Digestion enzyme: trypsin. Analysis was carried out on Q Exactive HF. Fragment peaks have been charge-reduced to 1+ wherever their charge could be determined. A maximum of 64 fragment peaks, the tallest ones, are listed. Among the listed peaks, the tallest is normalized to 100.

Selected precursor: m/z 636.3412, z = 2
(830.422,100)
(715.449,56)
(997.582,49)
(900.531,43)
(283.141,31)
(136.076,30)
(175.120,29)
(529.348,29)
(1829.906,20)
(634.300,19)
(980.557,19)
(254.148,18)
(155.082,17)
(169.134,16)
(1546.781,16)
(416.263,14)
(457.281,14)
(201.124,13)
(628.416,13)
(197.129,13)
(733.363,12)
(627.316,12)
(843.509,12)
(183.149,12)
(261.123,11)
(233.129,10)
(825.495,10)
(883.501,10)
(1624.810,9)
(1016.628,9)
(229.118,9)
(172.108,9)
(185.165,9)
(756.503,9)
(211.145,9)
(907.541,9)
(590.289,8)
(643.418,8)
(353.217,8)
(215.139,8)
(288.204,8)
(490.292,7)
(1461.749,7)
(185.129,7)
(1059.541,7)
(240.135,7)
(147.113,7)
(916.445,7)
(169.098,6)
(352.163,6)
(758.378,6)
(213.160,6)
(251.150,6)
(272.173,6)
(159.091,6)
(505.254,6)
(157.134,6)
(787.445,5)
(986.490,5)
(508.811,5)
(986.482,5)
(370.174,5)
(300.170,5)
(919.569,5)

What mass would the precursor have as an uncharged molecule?
1270.668 Da. Working: subtract the proton mass 1.00728 from the m/z, then multiply by 2.

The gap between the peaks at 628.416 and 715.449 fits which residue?
The gap comes to 87.033. The residue that fits is serine (S), residue mass 87.032.

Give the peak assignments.
ion	m/z
y1 +R	175.12
y2 +L	288.20
y3 +Q	416.26
y4 +L	529.35
y5 +V	628.42
y6 +S	715.45
y7 +Q	843.51
y8 +G	900.53
y9 +P	997.58
y7-H2O	825.50
y8-NH3	883.50
y9-NH3	980.56
y9-H2O²⁺	490.29
int(PGQ)	283.14
int(PGQS)	370.17
Y immonium	136.08

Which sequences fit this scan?
(pyro)-QYPGQSVLQLR
Confidence: 99%

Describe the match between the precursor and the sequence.
The m/z should be 636.3408 in theory, so the error is +0.7 ppm.

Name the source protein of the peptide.
Uncharacterized protein (SRIMR7_21590, A0ABY3Z8G9), residues 97 to 107.

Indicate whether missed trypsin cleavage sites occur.
No missed sites.